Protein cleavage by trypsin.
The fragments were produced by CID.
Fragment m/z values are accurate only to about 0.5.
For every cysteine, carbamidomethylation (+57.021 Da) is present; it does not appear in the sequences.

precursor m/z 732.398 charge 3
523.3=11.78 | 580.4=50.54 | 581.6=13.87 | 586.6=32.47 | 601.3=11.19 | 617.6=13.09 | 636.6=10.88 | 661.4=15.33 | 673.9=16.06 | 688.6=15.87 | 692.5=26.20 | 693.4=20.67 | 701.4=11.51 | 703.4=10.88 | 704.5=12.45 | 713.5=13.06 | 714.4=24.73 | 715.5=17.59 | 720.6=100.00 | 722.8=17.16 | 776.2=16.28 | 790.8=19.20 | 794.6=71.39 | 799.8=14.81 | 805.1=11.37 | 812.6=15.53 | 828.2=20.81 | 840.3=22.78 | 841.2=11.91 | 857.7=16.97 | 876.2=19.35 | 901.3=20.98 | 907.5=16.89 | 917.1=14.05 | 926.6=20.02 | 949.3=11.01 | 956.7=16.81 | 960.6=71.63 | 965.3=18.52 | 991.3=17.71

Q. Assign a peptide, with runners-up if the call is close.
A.
  QFSNMLQLARVITLGAYNR - 99%

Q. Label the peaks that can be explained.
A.
mz,ion
523.3,y4
580.4,y5
586.6,b10-H2O^2
617.6,y11^2
673.9,y12^2
701.4,b12^2
703.4,b6-H2O
794.6,y7 or y14^2
907.5,y8
917.1,y16^2
960.6,y17^2